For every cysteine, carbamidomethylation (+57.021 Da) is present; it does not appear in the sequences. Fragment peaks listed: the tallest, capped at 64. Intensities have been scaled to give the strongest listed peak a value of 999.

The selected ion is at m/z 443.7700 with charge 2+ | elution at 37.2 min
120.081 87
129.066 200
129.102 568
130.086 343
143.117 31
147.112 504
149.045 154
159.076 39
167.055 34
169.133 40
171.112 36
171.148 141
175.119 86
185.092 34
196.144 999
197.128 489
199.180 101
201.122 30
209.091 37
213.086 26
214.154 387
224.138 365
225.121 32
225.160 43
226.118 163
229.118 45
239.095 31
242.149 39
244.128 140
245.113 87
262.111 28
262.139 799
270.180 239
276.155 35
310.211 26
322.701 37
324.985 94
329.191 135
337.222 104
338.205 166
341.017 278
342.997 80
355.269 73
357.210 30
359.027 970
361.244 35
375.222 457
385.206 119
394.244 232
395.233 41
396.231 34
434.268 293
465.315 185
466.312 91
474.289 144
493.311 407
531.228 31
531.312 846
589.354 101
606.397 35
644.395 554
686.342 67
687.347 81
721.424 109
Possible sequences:
1. QILGVIDK selected as M+1, probability 90%
Monoisotopic mass: 884.5331 Da | From protein: Caprin-1 (CAPRIN1, Q14444) | Species: Homo sapiens | Measured neutral mass: 885.525 Da (M+1 peak) | Order not fixed by the main ion series: Q1-I2
Interpreted peaks: 129.102 (y(1)-H2O) | 130.086 (y(1)-NH3) | 143.117 (int(LG-CO)) | 147.112 (y(1)) | 171.112 (int(LG)) | 201.122 (int(ID-CO)) | 214.154 (a(2)) | 224.138 (b(2)-H2O) | 225.121 (b(2)-NH3) | 229.118 (int(ID)) | 242.149 (b(2)) | 244.128 (y(2)-H2O) | 245.113 (y(2)-NH3) | 262.139 (y(2)) | 270.180 (int(LGV)) | 322.701 (y(6)^2) | 337.222 (b(3)-H2O) | 338.205 (b(3)-NH3) | 357.210 (y(3)-H2O) | 375.222 (y(3)) | 385.206 (int(GVID)) | 394.244 (b(4)-H2O) | 434.268 (prec-H2O^2) | 474.289 (y(4)) | 493.311 (b(5)-H2O) | 531.312 (y(5)) | 606.397 (b(6)-H2O) | 644.395 (y(6)) | 721.424 (b(7)-H2O)

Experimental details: Organism of origin: Homo sapiens. Digested with trypsin. Fragmented by HCD.